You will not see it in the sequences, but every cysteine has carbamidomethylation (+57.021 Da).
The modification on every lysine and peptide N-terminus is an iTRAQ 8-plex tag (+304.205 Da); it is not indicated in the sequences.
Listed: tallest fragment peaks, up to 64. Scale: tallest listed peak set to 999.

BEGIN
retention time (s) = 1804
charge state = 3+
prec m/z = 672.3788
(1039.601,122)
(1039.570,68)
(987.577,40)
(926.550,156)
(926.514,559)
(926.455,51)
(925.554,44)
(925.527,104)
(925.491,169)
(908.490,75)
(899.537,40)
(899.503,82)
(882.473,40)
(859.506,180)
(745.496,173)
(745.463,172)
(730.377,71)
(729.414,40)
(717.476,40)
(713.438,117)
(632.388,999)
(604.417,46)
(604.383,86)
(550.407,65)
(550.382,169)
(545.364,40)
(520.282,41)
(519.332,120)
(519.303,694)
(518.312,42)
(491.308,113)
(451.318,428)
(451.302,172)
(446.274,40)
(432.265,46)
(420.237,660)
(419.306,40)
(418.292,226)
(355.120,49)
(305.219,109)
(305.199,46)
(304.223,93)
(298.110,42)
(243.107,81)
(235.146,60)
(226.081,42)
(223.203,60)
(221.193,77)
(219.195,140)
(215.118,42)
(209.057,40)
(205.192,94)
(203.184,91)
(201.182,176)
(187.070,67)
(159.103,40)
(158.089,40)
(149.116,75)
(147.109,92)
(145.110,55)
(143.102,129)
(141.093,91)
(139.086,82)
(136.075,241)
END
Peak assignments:
ion	m/z
y1	451.318
y2	550.382
y3	713.438
y5	899.503
b1	420.237
b2	519.303
b3	632.388
b4	745.463
b5	859.506
b6	987.577
y5-NH3	882.473
a2	491.308
a3	604.383
a4	717.476
EG internal	187.070
NQ internal	243.107
immonium Y	136.075
First choice: DVIINQEGEYVK (prob. 0.99)
Calculated monoisotopic mass: 2014.1196 Da | Precursor error: -2.5 ppm | Intensity explained: 49% | From protein: EMAP like 4 (EML4, A0ABI7Z3E9) | Position in protein: 153-164 | Taxon: Felis catus | Measured neutral mass: 2014.115 Da | Stretches of unproven order: G8-E9

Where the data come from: The sample originates from Felis catus. The sample: time: 7 days post-infection. Protease used: trypsin. MS instrument: TripleTOF 5600.